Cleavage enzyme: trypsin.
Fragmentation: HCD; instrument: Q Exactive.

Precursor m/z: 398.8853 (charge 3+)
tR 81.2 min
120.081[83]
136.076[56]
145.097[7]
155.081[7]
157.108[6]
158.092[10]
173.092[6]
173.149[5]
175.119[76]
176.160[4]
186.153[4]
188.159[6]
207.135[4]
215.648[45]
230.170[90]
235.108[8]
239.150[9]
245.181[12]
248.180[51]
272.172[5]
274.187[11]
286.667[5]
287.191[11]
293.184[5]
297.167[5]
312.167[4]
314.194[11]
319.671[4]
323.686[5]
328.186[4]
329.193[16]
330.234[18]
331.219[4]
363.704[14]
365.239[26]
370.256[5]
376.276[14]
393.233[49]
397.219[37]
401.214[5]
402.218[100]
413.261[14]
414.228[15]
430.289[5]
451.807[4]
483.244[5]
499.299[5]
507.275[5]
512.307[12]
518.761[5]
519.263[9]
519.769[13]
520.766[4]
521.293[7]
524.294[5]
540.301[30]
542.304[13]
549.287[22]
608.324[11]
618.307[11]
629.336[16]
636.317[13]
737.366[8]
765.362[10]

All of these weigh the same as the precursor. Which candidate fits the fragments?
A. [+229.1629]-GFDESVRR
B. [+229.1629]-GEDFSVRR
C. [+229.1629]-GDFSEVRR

Answer: C, [+229.1629]-GDFSEVRR.

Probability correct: 99%
Ions assigned:
- imm. F, 120.081
- y1-H2O+, 157.108
- y1-NH3+, 158.092
- y1+, 175.119
- y3-NH3++, 207.135
- y3++, 215.648
- intact tag, 230.170
- internal-FS, 235.108
- b1+, 287.191
- y2-NH3+, 314.194
- y5++, 323.686
- y2+, 331.219
- y6++, 397.219
- b2+, 402.218
- y3-NH3+, 413.261
- y3+, 430.289
- a3+, 521.293
- y4-NH3+, 542.304
- b3+, 549.287
- a4+, 608.324
- b4-H2O+, 618.307
- y5-NH3+, 629.336
- b4+, 636.317
- a5+, 737.366
- b5+, 765.362